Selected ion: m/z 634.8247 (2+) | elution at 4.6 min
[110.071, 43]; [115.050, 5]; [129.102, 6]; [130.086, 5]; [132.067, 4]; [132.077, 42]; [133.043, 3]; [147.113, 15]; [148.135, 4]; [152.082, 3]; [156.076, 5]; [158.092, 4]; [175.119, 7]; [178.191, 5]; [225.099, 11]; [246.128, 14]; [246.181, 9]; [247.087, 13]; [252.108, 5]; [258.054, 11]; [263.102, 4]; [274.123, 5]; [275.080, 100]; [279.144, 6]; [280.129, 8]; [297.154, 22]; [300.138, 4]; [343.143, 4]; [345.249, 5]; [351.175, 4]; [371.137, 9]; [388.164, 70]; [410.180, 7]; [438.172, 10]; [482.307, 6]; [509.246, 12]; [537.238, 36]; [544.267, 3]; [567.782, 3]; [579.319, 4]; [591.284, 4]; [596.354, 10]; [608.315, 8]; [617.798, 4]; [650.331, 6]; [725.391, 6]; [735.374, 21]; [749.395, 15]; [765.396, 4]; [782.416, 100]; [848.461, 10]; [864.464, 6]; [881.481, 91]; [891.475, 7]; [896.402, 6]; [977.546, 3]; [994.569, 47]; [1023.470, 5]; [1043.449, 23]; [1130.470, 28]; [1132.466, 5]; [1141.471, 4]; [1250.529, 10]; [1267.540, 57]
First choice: NC(cam)LVGENHVVK (secure)
Formula: C53H89N17O17S
Calculated mass: 1267.6343 Da
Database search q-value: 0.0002
Observed mass: 1267.635 Da
Stretches of unproven order: N1-C2
Fragment assignments:
110.071: immonium H
129.102: y(1)-H2O
130.086: y(1)-NH3
133.043: immonium C(cam)
147.113: y(1)
246.128: internal-C(cam)L-CO
246.181: y(2)
247.087: a(2)
252.108: internal-NH
258.054: b(2)-NH3
274.123: internal-C(cam)L
275.080: b(2)
345.249: y(3)
351.175: internal-NHV
371.137: b(3)-NH3
388.164: b(3)
438.172: internal-GENH
482.307: y(4)
579.319: y(5)-NH3
596.354: y(5)
725.391: y(6)
765.396: y(7)-NH3
782.416: y(7)
864.464: y(8)-NH3
881.481: y(8)
977.546: y(9)-NH3
994.569: y(9)
1023.470: b(9)

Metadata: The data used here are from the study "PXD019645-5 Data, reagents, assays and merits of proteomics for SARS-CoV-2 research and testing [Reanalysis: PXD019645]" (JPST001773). Deep-scale proteomes of cell line models used in SARS-CoV-2 research (Calu-3, Caco-2, ACE2-transfected A549, Vero E6) and proteome changes upon viral infection of Vero E6 cells, reanalysed here. Proteins were subjected to digestion with trypsin. MS instrument: Orbitrap Fusion Lumos.